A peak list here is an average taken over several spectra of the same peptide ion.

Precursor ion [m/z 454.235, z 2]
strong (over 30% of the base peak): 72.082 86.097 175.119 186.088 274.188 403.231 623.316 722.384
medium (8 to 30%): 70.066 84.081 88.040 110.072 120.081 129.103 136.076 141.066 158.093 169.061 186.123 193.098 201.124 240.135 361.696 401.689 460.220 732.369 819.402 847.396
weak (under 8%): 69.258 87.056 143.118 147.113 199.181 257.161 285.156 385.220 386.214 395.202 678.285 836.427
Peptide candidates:
- ANVY[+57.0215]EVR	confident, 99%
Modified residues: carbamidomethylation on Y4
Elemental formula: C39H62N12O13
Intensity explained: 63%
Protein match: 5-methyltetrahydropteroyltriglutamate--homocysteine methyltransferase (metE, P25665)
Location: 407-413
Species: Escherichia coli
What each peak is:
V immonium	72.082
N immonium	87.056
Y immonium	136.076
a2	158.093
b2-NH3	169.061
y1	175.119
b2	186.088
a3	257.161
y2	274.188
b3	285.156
y5++	361.696
y3-H2O	385.220
y3	403.231
y4	623.316
y5	722.384
y6-NH3	819.402
y6	836.427

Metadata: Source organism: Escherichia coli. MS/MS fragmentation: HCD.